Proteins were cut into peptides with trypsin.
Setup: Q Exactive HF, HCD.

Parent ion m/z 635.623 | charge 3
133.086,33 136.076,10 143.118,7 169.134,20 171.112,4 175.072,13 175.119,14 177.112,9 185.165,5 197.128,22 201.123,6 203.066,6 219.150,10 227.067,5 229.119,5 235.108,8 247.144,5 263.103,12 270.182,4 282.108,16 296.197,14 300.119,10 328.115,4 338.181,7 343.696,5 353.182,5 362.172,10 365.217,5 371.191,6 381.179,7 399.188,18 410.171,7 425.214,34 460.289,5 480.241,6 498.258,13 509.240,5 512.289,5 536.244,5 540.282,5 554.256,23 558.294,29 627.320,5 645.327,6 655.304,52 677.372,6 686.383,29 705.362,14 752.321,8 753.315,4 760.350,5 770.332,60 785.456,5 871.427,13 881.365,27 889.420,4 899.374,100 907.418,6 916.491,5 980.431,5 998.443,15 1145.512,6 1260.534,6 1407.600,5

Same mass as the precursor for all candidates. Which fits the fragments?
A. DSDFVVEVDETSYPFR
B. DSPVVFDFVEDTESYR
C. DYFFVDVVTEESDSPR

Candidate B. Number of matched b and y ions: 2 for A, 18 for B and 2 for C.

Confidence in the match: firm, 99%
Marked peaks:
* 136.076 = Y immonium
* 169.134 = int(PV-CO)
* 175.072 = a2
* 175.119 = y1
* 197.128 = int(PV)
* 201.123 = int(VE-CO)
* 203.066 = b2
* 219.150 = int(VF-CO)
* 229.119 = int(VE)
* 235.108 = int(FD-CO)
* 247.144 = int(VF)
* 263.103 = int(FD)
* 282.108 = b3-H2O
* 296.197 = int(PVV)
* 300.119 = b3
* 338.181 = y2
* 362.172 = int(VFD)
* 371.191 = a4
* 381.179 = b4-H2O
* 399.188 = b4
* 410.171 = int(FDF)
* 425.214 = y3
* 480.241 = b5-H2O
* 498.258 = b5
* 509.240 = int(VFDF)
* 536.244 = y4-H2O
* 554.256 = y4
* 558.294 = int(PVVFD)
* 627.320 = b6-H2O
* 645.327 = b6
* 655.304 = y5
* 705.362 = int(PVVFDF)
* 752.321 = y6-H2O
* 760.350 = b7
* 770.332 = y6
* 881.365 = y7-H2O
* 899.374 = y7
* 907.418 = b8
* 980.431 = y8-H2O
* 998.443 = y8
* 1145.512 = y9
* 1260.534 = y10
* 1407.600 = y11
Likely also present: LFDSDPITVMVPEVVSR, charge 3, m/z 635.33; its peaks: y4 460.289, y6 686.383, y7 785.456, y8 916.491